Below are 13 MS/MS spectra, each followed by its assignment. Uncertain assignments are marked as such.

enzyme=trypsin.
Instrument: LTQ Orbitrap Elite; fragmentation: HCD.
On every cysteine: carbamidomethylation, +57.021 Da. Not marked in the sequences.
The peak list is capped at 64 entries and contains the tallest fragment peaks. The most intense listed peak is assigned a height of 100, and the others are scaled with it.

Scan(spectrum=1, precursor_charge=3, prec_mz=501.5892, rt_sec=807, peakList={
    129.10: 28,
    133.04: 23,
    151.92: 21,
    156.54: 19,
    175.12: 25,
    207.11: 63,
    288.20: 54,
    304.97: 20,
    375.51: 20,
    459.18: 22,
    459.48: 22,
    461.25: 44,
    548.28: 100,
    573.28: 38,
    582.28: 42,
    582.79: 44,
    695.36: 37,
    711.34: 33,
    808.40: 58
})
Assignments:
ion	m/z
y1	175.12
y4	461.25
y5	548.28
y6	711.34
y7	808.40
b6	695.36
imm(C(cam))	133.04
Shortlist:
1. KAHVVCPYSNATR - highly likely
PTMs: only the fixed ones
Chemical formula: C64H103N21O19S
Share of listed intensity explained: 45%
Bond coverage: 5 of 12
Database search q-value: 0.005
Order not shown by the fragments: K1-C6, N10-T12

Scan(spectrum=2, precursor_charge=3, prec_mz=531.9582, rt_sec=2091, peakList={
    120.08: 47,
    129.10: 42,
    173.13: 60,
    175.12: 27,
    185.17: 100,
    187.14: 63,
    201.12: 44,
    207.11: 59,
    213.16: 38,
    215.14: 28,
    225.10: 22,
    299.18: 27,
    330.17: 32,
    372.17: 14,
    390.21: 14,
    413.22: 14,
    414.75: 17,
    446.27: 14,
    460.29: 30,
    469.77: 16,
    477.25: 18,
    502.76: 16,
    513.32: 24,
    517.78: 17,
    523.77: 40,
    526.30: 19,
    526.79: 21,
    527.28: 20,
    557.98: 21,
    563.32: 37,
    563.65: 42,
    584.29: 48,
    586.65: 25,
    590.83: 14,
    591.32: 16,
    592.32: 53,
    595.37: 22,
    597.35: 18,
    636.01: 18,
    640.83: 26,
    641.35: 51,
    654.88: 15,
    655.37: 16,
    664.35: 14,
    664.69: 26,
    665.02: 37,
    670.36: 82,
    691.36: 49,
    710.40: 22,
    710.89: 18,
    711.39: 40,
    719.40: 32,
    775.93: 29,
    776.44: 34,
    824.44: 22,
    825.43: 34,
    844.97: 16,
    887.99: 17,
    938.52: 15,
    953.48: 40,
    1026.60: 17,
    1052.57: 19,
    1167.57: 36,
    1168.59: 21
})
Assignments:
ion	m/z
y1	175.12
y5	595.37
y6	710.40
y7	824.44
y8	953.48
y8++	477.25
y9++	526.79
y10	1167.57
y10++	584.29
y11++	640.83
y12++	691.36
b2	213.16
y9-H2O++	517.78
a2	185.17
int(TLD)	330.17
Shortlist:
1. LVTLDVENDHIVAR - almost certain
PTMs: none
Chemical formula: C69H116N20O23
Share of listed intensity explained: 27%
Bond coverage: 9 of 13
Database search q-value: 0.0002
Order not shown by the fragments: L1-V2, H10-A13

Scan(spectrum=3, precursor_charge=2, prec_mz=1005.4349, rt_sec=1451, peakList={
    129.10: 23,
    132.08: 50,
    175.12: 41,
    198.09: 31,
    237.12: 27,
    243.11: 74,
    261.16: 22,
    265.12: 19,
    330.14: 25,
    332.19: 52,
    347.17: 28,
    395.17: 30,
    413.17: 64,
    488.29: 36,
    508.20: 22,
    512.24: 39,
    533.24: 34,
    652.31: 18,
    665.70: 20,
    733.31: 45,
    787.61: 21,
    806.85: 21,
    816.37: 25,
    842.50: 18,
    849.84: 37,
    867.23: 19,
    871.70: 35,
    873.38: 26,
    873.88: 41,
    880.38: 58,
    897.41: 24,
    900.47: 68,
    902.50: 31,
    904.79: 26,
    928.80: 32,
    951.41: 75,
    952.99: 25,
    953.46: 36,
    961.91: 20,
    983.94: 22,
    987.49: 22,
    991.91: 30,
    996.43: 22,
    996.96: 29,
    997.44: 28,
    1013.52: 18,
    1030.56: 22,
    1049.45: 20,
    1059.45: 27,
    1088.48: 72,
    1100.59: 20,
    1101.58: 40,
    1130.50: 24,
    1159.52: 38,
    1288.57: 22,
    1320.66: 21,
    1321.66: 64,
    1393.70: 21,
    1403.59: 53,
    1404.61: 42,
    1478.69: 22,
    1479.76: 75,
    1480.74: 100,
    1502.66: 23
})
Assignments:
ion	m/z
y1	175.12
y3	347.17
y5	533.24
y7	733.31
y8	880.38
y9	951.41
y10	1088.48
y11	1159.52
y12	1288.57
y13	1403.59
y14	1502.66
y16++	873.38
b2	265.12
b4	508.20
b9	1059.45
y3-NH3	330.14
y15-H2O++	806.85
a2	237.12
precursor-H2O++	996.43
Shortlist:
1. TYDQVDEAHAFAEGEGDR - highly likely
PTMs: none
Chemical formula: C84H120N24O34
Share of listed intensity explained: 31%
Bond coverage: 12 of 17
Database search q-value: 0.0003
Order not shown by the fragments: T1-Y2, D3-Q4, A12-E13, G14-E15, G16-D17

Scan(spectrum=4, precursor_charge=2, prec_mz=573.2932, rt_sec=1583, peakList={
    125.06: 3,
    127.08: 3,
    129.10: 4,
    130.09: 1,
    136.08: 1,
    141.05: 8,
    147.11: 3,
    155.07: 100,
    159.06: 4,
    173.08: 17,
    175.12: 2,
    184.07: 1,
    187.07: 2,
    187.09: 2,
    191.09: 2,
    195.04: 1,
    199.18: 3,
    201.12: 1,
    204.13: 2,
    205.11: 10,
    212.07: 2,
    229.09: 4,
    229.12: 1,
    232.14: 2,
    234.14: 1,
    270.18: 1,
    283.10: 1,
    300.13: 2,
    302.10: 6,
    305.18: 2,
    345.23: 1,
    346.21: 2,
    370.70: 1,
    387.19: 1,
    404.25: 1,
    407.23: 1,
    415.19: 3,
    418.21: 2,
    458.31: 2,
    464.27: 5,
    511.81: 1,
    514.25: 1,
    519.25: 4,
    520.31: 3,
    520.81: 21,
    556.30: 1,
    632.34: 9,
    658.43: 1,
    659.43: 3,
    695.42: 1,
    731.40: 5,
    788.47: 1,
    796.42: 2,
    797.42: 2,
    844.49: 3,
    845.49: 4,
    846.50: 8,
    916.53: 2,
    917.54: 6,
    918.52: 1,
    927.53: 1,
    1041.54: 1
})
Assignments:
ion	m/z
y1	175.12
y2	232.14
y4	418.21
y5	519.25
y6	632.34
y7	731.40
y8	844.49
b2	187.07
b3	302.10
b4	415.19
b5	514.25
a4	387.19
Shortlist:
1. DADLVITGEGR - highly likely
PTMs: none
Chemical formula: C47H80N14O19
Share of listed intensity explained: 14%
Bond coverage: 8 of 10
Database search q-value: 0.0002
Order not shown by the fragments: D1-A2, G8-E9

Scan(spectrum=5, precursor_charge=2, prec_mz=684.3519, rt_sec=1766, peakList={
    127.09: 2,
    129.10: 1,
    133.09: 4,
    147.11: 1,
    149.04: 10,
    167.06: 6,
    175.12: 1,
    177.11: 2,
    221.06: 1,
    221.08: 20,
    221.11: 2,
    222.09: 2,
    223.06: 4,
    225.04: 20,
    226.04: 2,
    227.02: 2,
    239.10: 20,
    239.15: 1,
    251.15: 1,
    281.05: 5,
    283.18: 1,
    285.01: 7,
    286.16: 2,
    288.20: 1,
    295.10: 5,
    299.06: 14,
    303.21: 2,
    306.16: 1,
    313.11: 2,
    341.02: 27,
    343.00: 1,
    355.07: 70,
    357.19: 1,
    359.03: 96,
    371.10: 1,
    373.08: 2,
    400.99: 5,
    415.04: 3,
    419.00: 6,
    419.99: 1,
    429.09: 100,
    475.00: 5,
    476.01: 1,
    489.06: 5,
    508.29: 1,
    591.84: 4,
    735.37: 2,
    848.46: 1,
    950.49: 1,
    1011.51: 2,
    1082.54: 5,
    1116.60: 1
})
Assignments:
ion	m/z
y1	175.12
y2	303.21
y6	735.37
y7	848.46
y8	1011.51
y9	1082.54
b2	286.16
b3	357.19
Shortlist:
1. VWAYLTESDKR - highly likely
PTMs: none
Chemical formula: C62H94N16O19
Share of listed intensity explained: 4%
Bond coverage: 6 of 10
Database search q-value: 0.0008
Order not shown by the fragments: V1-W2, T6-D9

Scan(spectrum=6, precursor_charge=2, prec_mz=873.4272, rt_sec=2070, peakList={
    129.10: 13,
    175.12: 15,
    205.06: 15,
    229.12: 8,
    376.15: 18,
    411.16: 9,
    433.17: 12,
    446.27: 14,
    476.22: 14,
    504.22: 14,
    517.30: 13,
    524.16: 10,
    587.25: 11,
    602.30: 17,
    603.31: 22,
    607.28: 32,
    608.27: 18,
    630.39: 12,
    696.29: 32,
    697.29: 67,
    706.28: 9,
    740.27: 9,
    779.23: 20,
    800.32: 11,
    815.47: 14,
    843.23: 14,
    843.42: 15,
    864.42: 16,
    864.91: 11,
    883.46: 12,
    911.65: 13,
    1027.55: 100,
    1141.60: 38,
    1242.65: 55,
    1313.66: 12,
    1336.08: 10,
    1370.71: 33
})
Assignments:
ion	m/z
y1	175.12
y4	446.27
y5	517.30
y6	630.39
y8	815.47
y10	1027.55
y11	1141.60
y12	1242.65
y13	1313.66
y14	1370.71
b2	229.12
b3	376.15
b4	433.17
b5	504.22
b6-H2O	587.25
a5	476.22
precursor-H2O++	864.42
precursor-NH3++	864.91
int(M[+15.9949]G)	205.06
Shortlist:
1. DIM[+15.9949]GATNPDNALAGTLR - almost certain
PTMs: oxidation on M3
Chemical formula: C71H120N22O27S
Share of listed intensity explained: 56%
Bond coverage: 11 of 16
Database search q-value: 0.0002
Order not shown by the fragments: D1-I2, P8-D9, N10-A11, G14-L16

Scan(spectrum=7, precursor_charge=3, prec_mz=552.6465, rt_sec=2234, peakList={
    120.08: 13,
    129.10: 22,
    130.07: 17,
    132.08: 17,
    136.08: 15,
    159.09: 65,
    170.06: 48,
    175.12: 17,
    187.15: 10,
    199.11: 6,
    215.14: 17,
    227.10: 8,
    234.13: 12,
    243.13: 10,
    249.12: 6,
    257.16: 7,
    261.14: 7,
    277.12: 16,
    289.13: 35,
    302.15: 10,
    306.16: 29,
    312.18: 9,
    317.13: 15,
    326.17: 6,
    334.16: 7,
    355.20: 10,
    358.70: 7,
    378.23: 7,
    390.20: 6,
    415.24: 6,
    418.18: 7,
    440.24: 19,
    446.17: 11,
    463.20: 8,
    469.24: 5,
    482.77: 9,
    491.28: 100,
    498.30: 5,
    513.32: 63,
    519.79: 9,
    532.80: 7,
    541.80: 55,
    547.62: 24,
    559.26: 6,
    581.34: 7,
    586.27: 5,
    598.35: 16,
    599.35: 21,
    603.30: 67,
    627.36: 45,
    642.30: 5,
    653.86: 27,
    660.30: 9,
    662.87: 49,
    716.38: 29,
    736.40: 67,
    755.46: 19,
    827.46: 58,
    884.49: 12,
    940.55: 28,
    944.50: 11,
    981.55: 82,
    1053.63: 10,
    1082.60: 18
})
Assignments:
ion	m/z
y1	175.12
y2	312.18
y3	440.24
y4	603.30
y4++	302.15
y5	716.38
y5++	358.70
y6++	415.24
y7	944.50
b4	498.30
b5	599.35
b7	827.46
b8	940.55
b9	1053.63
y4-NH3	586.27
b5-H2O	581.34
imm(Y)	136.08
Shortlist:
1. LRVETIDLLYQHR - almost certain
PTMs: none
Chemical formula: C74H122N22O21
Share of listed intensity explained: 24%
Bond coverage: 9 of 12
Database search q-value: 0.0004
Order not shown by the fragments: L1-E4

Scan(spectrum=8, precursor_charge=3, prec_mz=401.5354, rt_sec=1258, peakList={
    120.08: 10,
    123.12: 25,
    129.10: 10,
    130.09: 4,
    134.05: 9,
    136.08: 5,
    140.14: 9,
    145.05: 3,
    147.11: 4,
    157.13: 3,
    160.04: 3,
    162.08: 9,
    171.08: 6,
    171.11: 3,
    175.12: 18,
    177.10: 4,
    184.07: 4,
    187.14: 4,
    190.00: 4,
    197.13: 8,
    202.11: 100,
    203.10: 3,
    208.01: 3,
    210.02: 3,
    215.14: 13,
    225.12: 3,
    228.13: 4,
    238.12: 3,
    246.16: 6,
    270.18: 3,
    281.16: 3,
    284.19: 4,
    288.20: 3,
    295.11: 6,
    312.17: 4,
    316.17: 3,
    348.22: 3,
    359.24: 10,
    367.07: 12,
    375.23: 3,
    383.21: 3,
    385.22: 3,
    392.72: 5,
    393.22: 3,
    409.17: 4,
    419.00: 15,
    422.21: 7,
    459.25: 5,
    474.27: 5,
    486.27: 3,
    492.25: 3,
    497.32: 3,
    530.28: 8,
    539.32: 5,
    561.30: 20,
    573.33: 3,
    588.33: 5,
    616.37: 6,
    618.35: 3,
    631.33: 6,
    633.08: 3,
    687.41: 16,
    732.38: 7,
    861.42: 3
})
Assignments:
ion	m/z
y1	175.12
y2	312.17
y3	459.25
y4	530.28
y5	631.33
y5++	316.17
y6	732.38
y7	861.42
y7-H2O++	422.21
imm(F)	120.08
Shortlist:
1. NNLETTAFHR - highly likely
PTMs: none
Chemical formula: C51H79N17O17
Share of listed intensity explained: 15%
Bond coverage: 7 of 9
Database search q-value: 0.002
Order not shown by the fragments: N1-L3

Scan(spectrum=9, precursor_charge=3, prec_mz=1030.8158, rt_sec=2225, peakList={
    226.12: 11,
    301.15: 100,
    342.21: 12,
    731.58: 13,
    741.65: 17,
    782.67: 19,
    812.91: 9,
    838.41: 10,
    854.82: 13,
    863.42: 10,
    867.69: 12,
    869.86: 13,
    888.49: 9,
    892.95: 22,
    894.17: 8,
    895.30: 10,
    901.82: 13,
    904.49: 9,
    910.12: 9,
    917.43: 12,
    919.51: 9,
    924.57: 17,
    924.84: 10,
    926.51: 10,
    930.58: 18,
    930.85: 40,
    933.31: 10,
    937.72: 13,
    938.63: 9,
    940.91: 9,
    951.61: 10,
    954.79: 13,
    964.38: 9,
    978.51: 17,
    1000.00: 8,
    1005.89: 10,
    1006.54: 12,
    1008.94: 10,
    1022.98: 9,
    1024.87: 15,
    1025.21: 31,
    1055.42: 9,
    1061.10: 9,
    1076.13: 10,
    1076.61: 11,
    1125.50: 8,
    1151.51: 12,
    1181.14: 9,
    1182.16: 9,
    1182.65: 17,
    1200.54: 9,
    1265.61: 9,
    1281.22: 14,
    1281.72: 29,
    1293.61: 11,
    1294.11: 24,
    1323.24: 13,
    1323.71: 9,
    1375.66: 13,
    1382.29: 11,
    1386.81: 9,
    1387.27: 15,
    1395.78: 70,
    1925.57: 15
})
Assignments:
ion	m/z
y7	838.41
y17++	1008.94
y20++	1151.51
y23++	1293.61
y25+++	954.79
b3	342.21
b8	904.49
y23++ M+1	1294.11
Shortlist:
1. LDLYGKVDGLHYFSDDKGNDGDQTYVR - about even

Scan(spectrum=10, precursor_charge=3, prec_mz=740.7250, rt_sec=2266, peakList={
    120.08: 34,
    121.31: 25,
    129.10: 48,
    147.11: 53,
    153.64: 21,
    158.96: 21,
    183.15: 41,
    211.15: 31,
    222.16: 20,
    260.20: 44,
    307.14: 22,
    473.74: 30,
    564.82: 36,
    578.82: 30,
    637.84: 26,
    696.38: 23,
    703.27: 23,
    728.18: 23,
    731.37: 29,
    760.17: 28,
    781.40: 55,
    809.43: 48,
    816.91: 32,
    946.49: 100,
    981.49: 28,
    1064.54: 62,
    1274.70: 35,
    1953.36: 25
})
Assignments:
ion	m/z
y1	147.11
y2	260.20
y10	1064.54
y12++	637.84
b7	809.43
b8	946.49
b8++	473.74
b10++	578.82
b14++	781.40
b15++	816.91
y1-H2O	129.10
b2-NH3++	120.08
int(PI-CO)	183.15
int(PI)	211.15
Shortlist:
1. RVFAYATHPIFSGNAVDNIK - highly likely
PTMs: none
Chemical formula: C102H154N28O28
Share of listed intensity explained: 64%
Bond coverage: 7 of 19
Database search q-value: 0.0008
Order not shown by the fragments: R1-T7, P9-I10, F11-N14, V16-N18

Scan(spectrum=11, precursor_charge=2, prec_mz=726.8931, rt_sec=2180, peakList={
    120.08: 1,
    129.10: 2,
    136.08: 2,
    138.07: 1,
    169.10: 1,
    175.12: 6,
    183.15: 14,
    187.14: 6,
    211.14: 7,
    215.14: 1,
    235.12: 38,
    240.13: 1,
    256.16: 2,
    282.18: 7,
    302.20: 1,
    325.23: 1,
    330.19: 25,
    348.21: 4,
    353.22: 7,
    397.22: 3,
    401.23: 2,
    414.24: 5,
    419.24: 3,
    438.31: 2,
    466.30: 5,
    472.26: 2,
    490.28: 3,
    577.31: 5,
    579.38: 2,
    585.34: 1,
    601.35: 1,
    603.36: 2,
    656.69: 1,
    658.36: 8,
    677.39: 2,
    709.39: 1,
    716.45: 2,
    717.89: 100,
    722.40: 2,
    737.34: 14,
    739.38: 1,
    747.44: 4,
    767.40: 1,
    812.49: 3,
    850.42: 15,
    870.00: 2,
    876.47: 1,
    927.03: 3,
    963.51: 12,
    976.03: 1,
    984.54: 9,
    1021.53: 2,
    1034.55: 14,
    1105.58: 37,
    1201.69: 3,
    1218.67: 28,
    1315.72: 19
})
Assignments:
ion	m/z
y1	175.12
y4	414.24
y5	577.31
y6	737.34
y7	850.42
y8	963.51
y9	1034.55
y10	1105.58
y11	1218.67
y12	1315.72
y12++	658.36
b2	235.12
b3	348.21
b4	419.24
b5	490.28
b6	603.36
b7	716.45
b8	876.47
y4-NH3	397.22
b3-H2O	330.19
b4-H2O	401.23
b5-H2O	472.26
b9-H2O	1021.53
precursor-H2O++	717.89
int(PA)	169.10
int(PI-CO)	183.15
int(PI)	211.14
int(PAA)	240.13
int(IAA)	256.16
int(PIA)	282.18
int(PIAA)	353.22
int(PIAAL)	466.30
int(PIAALL)	579.38
imm(Y)	136.08
Shortlist:
1. HPIAALLCYPAAR - almost certain
PTMs: only the fixed ones
Chemical formula: C66H105N19O16S
Share of listed intensity explained: 89%
Bond coverage: 10 of 12
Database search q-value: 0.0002
Order not shown by the fragments: P10-A12

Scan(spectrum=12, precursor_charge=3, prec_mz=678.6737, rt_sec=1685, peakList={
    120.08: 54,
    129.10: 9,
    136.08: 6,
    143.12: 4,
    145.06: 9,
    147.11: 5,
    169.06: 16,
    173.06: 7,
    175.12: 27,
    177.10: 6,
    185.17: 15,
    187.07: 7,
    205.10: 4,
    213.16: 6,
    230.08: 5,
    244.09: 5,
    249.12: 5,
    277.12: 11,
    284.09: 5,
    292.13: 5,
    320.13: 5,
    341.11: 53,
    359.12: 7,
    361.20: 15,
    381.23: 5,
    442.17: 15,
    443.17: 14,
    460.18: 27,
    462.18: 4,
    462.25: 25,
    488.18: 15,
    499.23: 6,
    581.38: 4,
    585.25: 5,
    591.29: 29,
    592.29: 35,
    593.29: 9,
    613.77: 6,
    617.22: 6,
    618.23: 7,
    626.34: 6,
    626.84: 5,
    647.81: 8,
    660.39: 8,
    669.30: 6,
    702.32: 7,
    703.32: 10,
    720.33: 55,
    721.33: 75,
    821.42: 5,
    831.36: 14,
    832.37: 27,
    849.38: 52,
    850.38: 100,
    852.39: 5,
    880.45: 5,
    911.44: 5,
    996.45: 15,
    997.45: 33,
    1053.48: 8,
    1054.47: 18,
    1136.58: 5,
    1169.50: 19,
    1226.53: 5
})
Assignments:
ion	m/z
y1	147.11
y3	381.23
y8	880.45
y11	1136.58
y17++	911.44
b2	213.16
y1-H2O	129.10
a2	185.17
imm(F)	120.08
Shortlist:
1. VINEDVIDAGQGFGTHPHK - highly likely
PTMs: none
Chemical formula: C89H136N26O29
Share of listed intensity explained: 11%
Bond coverage: 5 of 18
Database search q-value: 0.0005
Order not shown by the fragments: V1-I2, N3-D8, A9-Q11, G12-H16, P17-H18

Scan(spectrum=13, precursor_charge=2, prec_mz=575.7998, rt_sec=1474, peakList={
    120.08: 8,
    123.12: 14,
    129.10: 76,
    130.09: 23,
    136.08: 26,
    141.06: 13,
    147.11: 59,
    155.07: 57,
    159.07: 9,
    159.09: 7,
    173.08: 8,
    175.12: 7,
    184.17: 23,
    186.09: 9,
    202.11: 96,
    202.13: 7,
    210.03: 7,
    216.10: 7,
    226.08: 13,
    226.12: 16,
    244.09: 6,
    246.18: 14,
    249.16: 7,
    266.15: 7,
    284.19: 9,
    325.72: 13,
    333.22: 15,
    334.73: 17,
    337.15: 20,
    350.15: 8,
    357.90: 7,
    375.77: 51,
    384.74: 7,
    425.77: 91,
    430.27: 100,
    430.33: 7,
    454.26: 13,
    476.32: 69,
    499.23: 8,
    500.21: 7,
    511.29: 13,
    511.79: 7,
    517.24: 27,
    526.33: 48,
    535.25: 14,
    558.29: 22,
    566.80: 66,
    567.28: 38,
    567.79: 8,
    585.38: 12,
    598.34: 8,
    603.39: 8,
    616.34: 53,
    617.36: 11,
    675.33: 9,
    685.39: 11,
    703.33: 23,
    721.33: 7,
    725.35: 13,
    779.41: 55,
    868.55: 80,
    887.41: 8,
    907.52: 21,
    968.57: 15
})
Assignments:
ion	m/z
y1	147.11
y2	246.18
y3	333.22
y4	430.27
y5	616.34
y6	779.41
y7	907.52
y7++	454.26
b2	244.09
b4	535.25
b5	721.33
y1-H2O	129.10
y1-NH3	130.09
y5-H2O	598.34
b2-H2O	226.08
b4-H2O	517.24
b5-H2O	703.33
b7-H2O	887.41
a2	216.10
precursor-H2O++	566.80
precursor-NH3++	567.28
imm(Y)	136.08
imm(W)	159.09
Shortlist:
1. ENKYWPSVK - almost certain
PTMs: none
Chemical formula: C54H79N13O15
Share of listed intensity explained: 44%
Bond coverage: 7 of 8
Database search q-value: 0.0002
Order not shown by the fragments: E1-N2